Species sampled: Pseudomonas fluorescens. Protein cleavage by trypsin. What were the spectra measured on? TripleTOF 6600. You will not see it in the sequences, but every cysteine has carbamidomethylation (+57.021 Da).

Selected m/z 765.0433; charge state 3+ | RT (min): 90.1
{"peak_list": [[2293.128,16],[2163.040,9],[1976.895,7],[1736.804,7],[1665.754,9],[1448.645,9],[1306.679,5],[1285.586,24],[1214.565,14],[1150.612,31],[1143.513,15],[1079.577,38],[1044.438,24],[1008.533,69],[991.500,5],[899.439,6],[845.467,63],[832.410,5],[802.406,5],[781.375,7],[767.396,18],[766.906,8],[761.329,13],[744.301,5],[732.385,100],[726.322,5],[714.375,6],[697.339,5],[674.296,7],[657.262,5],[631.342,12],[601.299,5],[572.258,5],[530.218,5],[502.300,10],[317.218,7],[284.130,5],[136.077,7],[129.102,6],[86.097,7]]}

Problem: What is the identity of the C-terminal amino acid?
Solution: L/I, leucine or isoleucine.

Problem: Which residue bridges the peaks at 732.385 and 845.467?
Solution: They sit 113.082 apart, and that matches leucine or isoleucine (L/I) (residue mass 113.084).

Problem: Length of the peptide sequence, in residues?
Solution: Its length is 23 residues.

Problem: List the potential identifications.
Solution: GDKGMNASPEGVAAYLTENAGKL (confident, 99%)

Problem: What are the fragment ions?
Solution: y3+ +GKL = 317.22; y5+ +NA = 502.30; y6+ +E = 631.34; y7+ +T = 732.39; y8+ +L = 845.47; y9+ +Y = 1008.53; y10+ +A = 1079.58; y11+ +A = 1150.61; y13+ +GV = 1306.68; y15++ +PE = 766.91; b7+ = 674.30; b8+ +S = 761.33; b11+ +PEG = 1044.44; b12+ +V = 1143.51; b12++ = 572.26; b13+ +A = 1214.57; b14+ +A = 1285.59; b15+ +Y = 1448.65; b16++ +L = 781.38; b20+ = 1976.90; y7-H2O+ = 714.38; y9-NH3+ = 991.50; b3-NH3+ = 284.13; b7-NH3+ = 657.26; b8-NH3+ = 744.30; precursor+ = 2293.13; L/I immonium = 86.10; Y immonium = 136.08

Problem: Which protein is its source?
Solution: Thioredoxin peroxidase (IM720_07090, A0A1B3CN80), residues 178 to 200; it is shared, with other genes numbering 2.